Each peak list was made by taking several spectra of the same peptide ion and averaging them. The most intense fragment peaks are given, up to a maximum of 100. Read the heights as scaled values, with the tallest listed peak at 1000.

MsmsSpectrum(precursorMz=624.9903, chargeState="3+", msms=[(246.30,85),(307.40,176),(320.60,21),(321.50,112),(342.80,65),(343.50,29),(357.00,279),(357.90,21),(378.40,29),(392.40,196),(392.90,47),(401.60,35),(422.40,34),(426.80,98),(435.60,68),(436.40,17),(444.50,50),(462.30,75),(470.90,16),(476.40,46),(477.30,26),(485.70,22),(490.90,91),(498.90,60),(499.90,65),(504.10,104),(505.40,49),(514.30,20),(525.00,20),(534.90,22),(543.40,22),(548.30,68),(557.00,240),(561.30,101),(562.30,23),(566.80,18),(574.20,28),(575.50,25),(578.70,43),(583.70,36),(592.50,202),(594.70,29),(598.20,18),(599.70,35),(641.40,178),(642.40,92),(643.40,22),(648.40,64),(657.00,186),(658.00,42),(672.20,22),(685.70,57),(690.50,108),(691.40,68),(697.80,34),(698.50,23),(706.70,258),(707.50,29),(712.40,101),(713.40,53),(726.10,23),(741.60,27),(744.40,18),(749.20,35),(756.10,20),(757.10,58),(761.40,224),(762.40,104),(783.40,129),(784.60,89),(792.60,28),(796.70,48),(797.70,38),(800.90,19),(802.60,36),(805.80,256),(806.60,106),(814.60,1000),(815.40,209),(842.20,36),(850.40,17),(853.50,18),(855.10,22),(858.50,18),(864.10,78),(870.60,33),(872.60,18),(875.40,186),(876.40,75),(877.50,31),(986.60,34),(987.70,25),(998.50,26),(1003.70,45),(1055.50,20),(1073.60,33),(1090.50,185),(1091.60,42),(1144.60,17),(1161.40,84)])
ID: LRAYHAASQNAEVTDVK (confidence 0.99)
Molecular formula: C80H129N25O27
Taxon: Schizosaccharomyces pombe
Annotated peaks: y2 = 246.30, b5 2+ = 321.50, b6 2+ = 357.00, b7 2+ = 392.40, b8-H2O 2+ = 426.80, y4 = 462.30, b9-H2O 2+ = 490.90, b10 2+ = 557.00, y5 = 561.30, y5 M+1 = 562.30, b11 2+ = 592.50, b5 = 641.40, b5 M+1 = 642.40, b12 2+ = 657.00, b13 2+ = 706.70, b6 = 712.40, b6 M+1 = 713.40, y7 = 761.40, y7 M+1 = 762.40, b7 = 783.40, b15 2+ = 814.60, y8 = 875.40, y8 M+1 = 876.40, b9 = 998.50, y10 = 1090.50, y10 M+1 = 1091.60

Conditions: Sample species: Schizosaccharomyces pombe. Acquired with CID fragmentation. Expect fragment mass errors of up to 0.5 m/z.